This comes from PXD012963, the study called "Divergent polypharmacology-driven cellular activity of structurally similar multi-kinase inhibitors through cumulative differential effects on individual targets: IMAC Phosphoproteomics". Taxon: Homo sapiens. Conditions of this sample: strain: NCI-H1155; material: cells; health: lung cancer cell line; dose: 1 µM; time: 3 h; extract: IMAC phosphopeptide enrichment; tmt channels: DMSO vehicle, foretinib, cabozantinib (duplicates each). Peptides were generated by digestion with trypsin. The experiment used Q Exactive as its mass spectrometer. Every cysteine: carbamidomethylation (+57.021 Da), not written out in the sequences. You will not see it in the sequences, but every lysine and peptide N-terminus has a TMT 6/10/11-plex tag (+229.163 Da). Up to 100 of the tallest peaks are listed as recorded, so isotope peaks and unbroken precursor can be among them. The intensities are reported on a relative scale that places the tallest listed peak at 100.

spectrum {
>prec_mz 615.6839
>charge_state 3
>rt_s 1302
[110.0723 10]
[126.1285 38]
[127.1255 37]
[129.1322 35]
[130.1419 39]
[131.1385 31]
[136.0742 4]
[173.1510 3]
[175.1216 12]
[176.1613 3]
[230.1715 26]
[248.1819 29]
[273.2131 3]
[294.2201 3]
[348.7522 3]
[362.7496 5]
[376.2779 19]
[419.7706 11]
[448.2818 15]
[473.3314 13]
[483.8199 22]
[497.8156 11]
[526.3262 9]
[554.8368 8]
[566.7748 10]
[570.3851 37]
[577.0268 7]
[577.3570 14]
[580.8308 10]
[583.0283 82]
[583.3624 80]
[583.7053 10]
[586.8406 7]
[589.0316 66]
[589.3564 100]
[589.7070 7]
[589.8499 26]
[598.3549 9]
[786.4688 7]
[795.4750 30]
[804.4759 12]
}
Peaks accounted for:
- parent-H3PO4^3+, 583.0283
- parent-H3PO4^3+ iso1, 583.3624
- tag reporter, 130.1419
- tag reporter, 126.1285
- tag reporter, 127.1255
- y3, 570.3851
- tag reporter, 129.1322
- tag reporter, 131.1385
- cleaved tag, 230.1715
- y1, 376.2779
- b4^2+, 448.2818
- y2, 473.3314
- b3^2+, 419.7706
- b5^2+, 497.8156
- immonium H, 110.0723
- y10-H3PO4^2+, 580.8308
- b6^2+, 526.3262
- b7^2+, 554.8368
- b2^2+, 362.7496
- b1^2+, 294.2201
Likeliest peptide: KHNGVGGS[+79.9663]PPK 99%
Elemental formula: C70[13C]12H137N19[15N]3O23P | Calculated mass: 1844.0278 Da | Precursor mass error: +1.1 ppm | Intensity explained: 58% | Bonds covered: 10 of 10 | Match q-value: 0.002 | Protein match: Paired amphipathic helix protein Sin3a (SIN3A, Q96ST3) | Observed mass: 1844.030 Da | Order not shown by the fragments: none